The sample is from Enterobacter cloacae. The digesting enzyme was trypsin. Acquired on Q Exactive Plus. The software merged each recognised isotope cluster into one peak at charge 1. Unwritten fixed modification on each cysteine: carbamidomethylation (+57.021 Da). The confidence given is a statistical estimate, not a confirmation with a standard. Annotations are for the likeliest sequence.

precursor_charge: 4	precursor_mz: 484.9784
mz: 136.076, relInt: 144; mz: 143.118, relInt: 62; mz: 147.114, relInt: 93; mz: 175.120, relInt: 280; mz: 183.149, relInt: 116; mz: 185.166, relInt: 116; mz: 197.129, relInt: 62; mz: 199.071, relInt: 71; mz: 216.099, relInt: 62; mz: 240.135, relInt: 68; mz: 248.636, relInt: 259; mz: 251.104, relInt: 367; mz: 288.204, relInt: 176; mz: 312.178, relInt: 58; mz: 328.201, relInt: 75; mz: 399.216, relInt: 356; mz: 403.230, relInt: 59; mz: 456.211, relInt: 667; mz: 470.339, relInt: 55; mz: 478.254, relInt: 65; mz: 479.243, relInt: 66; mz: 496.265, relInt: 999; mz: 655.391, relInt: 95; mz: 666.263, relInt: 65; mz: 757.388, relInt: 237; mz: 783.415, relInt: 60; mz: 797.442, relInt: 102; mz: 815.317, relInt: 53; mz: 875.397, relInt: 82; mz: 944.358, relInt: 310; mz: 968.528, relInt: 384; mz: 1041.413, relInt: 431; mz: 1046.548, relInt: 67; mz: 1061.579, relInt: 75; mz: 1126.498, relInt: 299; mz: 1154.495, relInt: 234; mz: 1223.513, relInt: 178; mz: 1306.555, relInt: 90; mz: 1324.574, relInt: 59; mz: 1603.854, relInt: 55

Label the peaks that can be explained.
Imm-Y = 136.076 | y1 = 175.120 | internal VP = 197.129 | y4 2+ = 248.636 | a2 = 251.104 | y2 = 312.178 | y3 = 399.216 | y4-H2O = 478.254 | y4-NH3 = 479.243 | y4 = 496.265 | y7 = 783.415 | b6 = 815.317 | b7 = 944.358 | b8 = 1041.413 | a9 = 1126.498 | b9 = 1154.495 | b10-H2O = 1223.513 | b11-H2O = 1324.574

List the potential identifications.
DYFDHHEPISTVPSHR (very strong)

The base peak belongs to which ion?
m/z 496.265 represents y4, namely the last 4 residues (PSHR), charge 1+.

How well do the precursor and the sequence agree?
A theoretical m/z of 484.9789 puts the error at -1.0 ppm.

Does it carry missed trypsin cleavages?
None were missed.

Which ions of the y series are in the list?
y1, y2, y3, y4 and y7.